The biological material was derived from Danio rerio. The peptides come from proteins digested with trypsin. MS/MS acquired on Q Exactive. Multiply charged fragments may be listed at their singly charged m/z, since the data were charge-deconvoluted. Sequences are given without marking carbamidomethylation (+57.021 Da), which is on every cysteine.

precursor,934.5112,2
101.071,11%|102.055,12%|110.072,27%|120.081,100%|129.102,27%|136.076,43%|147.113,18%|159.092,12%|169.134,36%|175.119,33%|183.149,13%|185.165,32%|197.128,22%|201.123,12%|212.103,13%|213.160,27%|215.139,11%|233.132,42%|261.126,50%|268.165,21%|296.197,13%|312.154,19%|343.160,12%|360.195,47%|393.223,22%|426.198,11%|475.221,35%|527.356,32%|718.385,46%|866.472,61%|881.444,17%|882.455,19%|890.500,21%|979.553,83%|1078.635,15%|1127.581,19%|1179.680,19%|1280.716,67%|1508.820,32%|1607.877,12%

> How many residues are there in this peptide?
17 residues long.

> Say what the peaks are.
120.081 -> imm(F), 175.119 -> y1, 185.165 -> internal LV-CO, 197.128 -> b2-CH4SO, 201.123 -> internal TV, 213.160 -> internal LV, 215.139 -> internal IT, 233.132 -> a2, 261.126 -> b2, 296.197 -> b3-CH4SO, 360.195 -> b3, 475.221 -> b4, 866.472 -> y8, 979.553 -> y9, 1078.635 -> y10, 1179.680 -> y11, 1280.716 -> y12, 1508.820 -> y14, 1607.877 -> y15

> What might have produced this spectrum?
  M(+15.99)LVDITTVIGSSSLFIR, probability 0.99

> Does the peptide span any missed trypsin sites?
There are none.